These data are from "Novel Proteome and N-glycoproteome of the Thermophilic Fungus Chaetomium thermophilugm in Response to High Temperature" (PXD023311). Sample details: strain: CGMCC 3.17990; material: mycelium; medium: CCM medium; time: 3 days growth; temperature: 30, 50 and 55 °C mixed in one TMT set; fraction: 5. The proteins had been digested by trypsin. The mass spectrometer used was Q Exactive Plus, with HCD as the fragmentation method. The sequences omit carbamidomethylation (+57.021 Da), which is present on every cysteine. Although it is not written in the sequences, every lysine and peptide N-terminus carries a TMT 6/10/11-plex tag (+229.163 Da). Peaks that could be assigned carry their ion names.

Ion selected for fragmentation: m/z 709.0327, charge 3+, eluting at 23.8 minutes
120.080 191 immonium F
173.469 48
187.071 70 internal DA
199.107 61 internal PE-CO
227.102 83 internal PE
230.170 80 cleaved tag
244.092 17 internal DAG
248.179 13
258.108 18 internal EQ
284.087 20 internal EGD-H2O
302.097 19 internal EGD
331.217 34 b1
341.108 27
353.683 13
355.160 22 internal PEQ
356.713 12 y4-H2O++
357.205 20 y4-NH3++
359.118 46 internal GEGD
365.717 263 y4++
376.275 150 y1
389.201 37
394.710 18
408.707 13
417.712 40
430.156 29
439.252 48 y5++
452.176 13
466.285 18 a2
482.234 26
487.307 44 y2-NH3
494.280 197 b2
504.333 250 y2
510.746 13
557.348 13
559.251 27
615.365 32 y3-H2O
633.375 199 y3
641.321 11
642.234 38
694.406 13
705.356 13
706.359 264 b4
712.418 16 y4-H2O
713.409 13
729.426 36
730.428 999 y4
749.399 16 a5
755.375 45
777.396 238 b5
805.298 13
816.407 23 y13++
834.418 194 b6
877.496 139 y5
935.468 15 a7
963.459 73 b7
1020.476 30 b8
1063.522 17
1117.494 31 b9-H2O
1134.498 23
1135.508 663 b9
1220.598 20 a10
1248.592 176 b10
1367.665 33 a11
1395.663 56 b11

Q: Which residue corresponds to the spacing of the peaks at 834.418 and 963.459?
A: Difference 129.041, in line with glutamate (E) (residue mass 129.043).

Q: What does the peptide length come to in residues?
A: 15 residues.

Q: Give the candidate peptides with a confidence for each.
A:
* TYPDAGEGDLFPEQK 99%

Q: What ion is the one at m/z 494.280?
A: Peak at m/z 494.280, assigned b2: the first 2 residues (TY), charge 1+.